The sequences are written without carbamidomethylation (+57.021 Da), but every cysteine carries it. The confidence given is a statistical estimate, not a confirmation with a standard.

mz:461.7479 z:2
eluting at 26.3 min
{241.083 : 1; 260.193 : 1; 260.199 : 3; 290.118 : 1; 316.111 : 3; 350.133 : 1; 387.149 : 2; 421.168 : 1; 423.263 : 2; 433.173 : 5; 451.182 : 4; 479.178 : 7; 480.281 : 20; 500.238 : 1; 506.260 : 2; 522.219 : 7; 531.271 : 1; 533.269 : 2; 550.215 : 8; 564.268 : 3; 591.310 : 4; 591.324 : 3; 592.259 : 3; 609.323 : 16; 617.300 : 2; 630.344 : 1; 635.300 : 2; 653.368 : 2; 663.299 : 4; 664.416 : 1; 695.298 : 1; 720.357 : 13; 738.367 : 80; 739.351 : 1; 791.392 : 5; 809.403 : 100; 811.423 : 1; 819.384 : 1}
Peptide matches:
1. LAEEGYIK - 99%
Molecular formula: C42H67N9O14 | Calculated monoisotopic mass: 921.4807 Da | Matched intensity: 82% | Bonds covered: 6 of 7 | Order not fixed by the main ion series: I7-K8
Assigned peaks: 260.199 is y2, 350.133 is internal EGY, 387.149 is internal AEEG, 423.263 is y3, 479.178 is internal EEGY, 480.281 is y4, 500.238 is b5, 591.310 is y5-H2O, 609.323 is y5, 635.300 is a6, 663.299 is b6, 720.357 is y6-H2O, 738.367 is y6, 791.392 is y7-H2O, 809.403 is y7

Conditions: The sample material stems from Chryseobacterium nematophagum. Sample details: material: culture supernatant (secreted proteins); genotype: wild type; time: overnight culture; extract: TCA precipitation. The peptides come from proteins digested with trypsin. The data come from timsTOF HT.